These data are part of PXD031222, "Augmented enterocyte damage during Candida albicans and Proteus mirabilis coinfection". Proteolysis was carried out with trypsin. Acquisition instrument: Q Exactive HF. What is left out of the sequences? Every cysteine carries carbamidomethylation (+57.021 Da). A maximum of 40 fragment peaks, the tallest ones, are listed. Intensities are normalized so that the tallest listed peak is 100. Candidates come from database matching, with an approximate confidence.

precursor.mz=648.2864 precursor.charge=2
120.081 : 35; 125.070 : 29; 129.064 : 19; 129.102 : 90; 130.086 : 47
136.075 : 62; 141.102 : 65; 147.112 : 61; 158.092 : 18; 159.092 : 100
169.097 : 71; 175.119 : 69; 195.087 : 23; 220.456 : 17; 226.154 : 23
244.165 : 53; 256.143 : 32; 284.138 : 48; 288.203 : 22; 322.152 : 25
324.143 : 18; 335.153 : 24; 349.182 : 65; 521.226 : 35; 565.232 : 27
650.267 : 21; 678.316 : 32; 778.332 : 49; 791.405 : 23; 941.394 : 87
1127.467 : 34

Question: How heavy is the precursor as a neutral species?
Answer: 1294.558 Da = 2 × (m/z − 1.00728).

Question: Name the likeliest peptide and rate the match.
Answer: APWYQEGDSSR - near certain

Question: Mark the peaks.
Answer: imm(W) = 159.092 | y8 = 941.394 | b2 = 169.097 | y1 = 175.119 | a2 = 141.102 | y3 = 349.182 | imm(Y) = 136.075 | y7 = 778.332 | int PW = 284.138 | y5 = 521.226 | y9 = 1127.467 | int PW-CO = 256.143 | y6 = 650.267 | y1-NH3 = 158.092

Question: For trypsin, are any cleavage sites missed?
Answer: None present.

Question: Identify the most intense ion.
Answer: m/z 159.092 is due to imm(W), that is, the immonium ion of tryptophan.

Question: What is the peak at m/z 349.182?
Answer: The peak at m/z 349.182 is assigned to y3, which represents the last 3 residues (SSR), charge 1+.